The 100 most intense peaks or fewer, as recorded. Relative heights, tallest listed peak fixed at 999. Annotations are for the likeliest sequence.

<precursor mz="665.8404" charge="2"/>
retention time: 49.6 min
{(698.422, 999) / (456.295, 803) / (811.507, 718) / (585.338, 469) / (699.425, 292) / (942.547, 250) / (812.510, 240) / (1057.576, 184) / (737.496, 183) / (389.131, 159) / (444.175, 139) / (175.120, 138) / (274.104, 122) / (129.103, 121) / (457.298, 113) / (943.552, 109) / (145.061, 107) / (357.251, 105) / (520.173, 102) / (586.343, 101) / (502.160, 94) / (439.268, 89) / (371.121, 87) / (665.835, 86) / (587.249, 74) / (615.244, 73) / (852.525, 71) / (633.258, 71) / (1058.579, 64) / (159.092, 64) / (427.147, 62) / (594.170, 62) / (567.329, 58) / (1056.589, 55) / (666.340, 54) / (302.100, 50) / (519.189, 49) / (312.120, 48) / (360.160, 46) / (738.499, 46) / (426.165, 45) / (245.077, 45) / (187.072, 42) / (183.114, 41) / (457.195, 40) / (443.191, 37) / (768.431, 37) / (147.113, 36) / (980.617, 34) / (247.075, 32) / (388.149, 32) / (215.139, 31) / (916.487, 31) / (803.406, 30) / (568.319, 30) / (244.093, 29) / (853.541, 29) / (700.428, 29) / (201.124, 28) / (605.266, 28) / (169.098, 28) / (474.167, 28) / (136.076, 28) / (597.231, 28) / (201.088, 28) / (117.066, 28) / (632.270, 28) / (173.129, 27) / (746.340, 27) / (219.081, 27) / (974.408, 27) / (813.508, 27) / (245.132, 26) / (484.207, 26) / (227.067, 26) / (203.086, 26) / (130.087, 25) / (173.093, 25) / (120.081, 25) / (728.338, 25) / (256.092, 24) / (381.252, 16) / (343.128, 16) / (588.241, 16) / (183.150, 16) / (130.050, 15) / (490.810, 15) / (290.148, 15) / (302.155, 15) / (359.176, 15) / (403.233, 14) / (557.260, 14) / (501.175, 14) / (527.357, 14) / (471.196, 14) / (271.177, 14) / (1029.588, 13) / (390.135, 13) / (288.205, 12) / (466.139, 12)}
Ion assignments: 175.120 = y1 +R | 288.205 = y2 +L | 456.295 = y4 +PA | 585.338 = y5 +E | 698.422 = y6 +L | 811.507 = y7 +L | 942.547 = y8 +M | 1057.576 = y9 +N(+0.98) | 145.061 = b2 +SG | 274.104 = b3 +E | 389.131 = b4 +N(+0.98) | 520.173 = b5 +M | 633.258 = b6 +L | 746.340 = b7 +L | 271.177 = y2-17 | 439.268 = y4-17 | 567.329 = y5-18 | 256.092 = b3-18 | 371.121 = b4-18 | 502.160 = b5-18 | 615.244 = b6-18 | 728.338 = b7-18 | 117.066 = a2 | 605.266 = a6 | 169.098 = int. PA | 187.072 = int. GE | 219.081 = int. N(+0.98)M-28 | 227.067 = int. EN(+0.98)-18 | 245.077 = int. EN(+0.98) | 245.132 = int. ML | 247.075 = int. N(+0.98)M | 302.100 = int. GEN(+0.98) | 360.160 = int. N(+0.98)ML | 390.135 = b4 M+1 | 457.298 = y4 M+1 | 586.343 = y5 M+1 | 699.425 = y6 M+1 | 700.428 = y6 M+2 | 812.510 = y7 M+1 | 813.508 = y7 M+2 | 943.552 = y8 M+1 | 1058.579 = y9 M+1
Proposed sequence: SGEN(+0.98)MLLEPALR (confident, 99%)
Mods: deamidation on N4 | Mass error: +4.8 ppm | Share of listed intensity explained: 72% | Bond coverage: 9 of 11 | Protein match: Uncharacterized protein C1orf87 (C1orf87, Q8N0U7) | Protein positions: 530-541 | Protein's organism: Homo sapiens | Residues whose order the peaks leave open: S1-G2, P9-A10

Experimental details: The sample comes from Homo sapiens. Cleavage enzyme: trypsin. The peptide ions were fragmented by HCD.